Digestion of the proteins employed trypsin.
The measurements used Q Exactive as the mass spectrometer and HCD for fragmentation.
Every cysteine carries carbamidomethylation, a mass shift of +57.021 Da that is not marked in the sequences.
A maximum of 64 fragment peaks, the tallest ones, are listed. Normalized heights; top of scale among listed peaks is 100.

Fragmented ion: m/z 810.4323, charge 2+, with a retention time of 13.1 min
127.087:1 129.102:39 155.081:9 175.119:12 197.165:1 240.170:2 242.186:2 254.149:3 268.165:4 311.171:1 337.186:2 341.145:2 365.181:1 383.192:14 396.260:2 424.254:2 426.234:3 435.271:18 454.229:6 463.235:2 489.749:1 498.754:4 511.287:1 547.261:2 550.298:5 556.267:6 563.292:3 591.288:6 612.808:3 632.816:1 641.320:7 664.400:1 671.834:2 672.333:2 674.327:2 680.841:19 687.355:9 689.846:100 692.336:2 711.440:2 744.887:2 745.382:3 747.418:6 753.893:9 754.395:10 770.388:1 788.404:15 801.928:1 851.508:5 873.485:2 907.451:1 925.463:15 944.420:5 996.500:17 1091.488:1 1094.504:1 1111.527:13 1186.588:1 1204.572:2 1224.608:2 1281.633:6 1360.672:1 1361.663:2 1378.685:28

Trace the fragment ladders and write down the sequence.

Precursor: m/z 810.4323; charge: 2+; neutral mass: 1618.850 Da.

y series, read from the C-terminus, starting from water plus a proton (19.018):
y1 175.119: +156.101 = R
y3 435.271: +260.152 = maybe F + L/I; order not shown
y4 550.298: +115.027 = D
y5 687.355: +137.057 = H
y6 788.404: +101.049 = T
y7 925.463: +137.059 = H
y8 996.500: +71.037 = A
y9 1111.527: +115.027 = D
y10 1224.608: +113.081 = L/I
y11 1281.633: +57.025 = G
y12 1378.685: +97.052 = P
Difference between MH+ and the last y ion: 241.17 = maybe K + L/I; order not shown

The b ions, taken from the N-terminus, build up from a proton (1.007):
b2 242.186: +241.179 = maybe K + L/I; order not shown
b4 396.260: +154.074 = maybe G + P; order not shown

These singly charged ions give only part of the sequence: [gap 241.179]PGLDAHTHD[gap 260.152]R. Each L may be isoleucine.

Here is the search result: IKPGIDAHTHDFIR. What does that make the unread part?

The gap of 241.179 is IK, calculated 241.179.
The gap of 260.152 is FI, calculated 260.152.
Calculated mass 1618.858 Da; observed 1618.850 Da.

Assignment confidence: fairly high
Ion assignments:
ion	m/z
y12 2+	689.846
y12	1378.685
y12-H2O 2+	680.841
y3	435.271
y8	996.500
y6	788.404
y7	925.463
int. PGID	383.192
y9	1111.527
y1	175.119
y13 2+ isotope	754.395
y13 2+	753.893
y5	687.355
int. PG	155.081
y11 2+	641.320
int. PGIDAH	591.288
y9 2+	556.267
y11	1281.633
y7-H2O 2+	454.229
y4	550.298
int. PGI	268.165
y8 2+	498.754
y10 2+	612.808
y13-NH3 2+	745.382
b2	242.186
b4	396.260
y12-NH3	1361.663
y7 2+	463.235
y9-H2O 2+	547.261
y13-H2O 2+	744.887
y10	1224.608
p-NH3 2+	801.928
int. PG-CO	127.087
y7-H2O	907.451
y12-H2O	1360.672
y6-H2O	770.388
y9-NH3	1094.504
y8-H2O 2+	489.749